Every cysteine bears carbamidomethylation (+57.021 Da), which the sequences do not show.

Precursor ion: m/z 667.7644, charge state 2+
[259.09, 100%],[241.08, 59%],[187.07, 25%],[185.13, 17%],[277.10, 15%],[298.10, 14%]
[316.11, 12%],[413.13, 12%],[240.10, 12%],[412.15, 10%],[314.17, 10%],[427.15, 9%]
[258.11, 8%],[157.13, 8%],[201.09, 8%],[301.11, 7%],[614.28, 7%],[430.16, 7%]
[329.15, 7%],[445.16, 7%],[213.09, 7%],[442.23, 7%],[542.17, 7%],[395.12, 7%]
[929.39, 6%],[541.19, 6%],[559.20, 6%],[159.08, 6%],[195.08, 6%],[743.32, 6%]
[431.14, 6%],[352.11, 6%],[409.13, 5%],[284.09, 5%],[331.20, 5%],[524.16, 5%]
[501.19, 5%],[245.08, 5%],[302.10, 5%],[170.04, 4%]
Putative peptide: IAEQGDEEGEEE - confident
Modifications: none
Elemental formula: C52H79N13O28
Calculated monoisotopic mass: 1333.5157 Da
Error: -1.1 ppm
Share of listed intensity explained: 53%
Cleavages seen: 7 of 11
Species: Ruegeria pomeroyi
Observed mass: 1333.514 Da
Residues the ladder does not order: I1-A2, G5-D6, E8-G9
Fragment matches: a_2 = 157.13, b_2 = 185.13, y_2-H2O = 259.09, y_2 = 277.10, int GDE-H2O = 284.09, int EEG-H2O = 298.10, int QGD = 301.11, int GDE = 302.10, b_3 = 314.17, int EEG = 316.11, int AEQ = 329.15, int EQGD = 430.16, int GDEE = 431.14, b_4 = 442.23, y_4-H2O = 445.16, b_6 = 614.28, b_7 = 743.32, b_9 = 929.39

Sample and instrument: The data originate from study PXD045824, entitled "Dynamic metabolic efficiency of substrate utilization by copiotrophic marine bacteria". Species in the dataset: Alteromonas macleodii and Ruegeria pomeroyi DSS-3. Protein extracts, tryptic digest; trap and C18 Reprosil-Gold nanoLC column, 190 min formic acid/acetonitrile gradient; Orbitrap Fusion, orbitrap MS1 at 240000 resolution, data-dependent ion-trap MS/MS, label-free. Experimental condition: strain: DSS-3; material: cells; medium: glucose + acetate. Protease: trypsin. Instrument for these spectra: Orbitrap Fusion.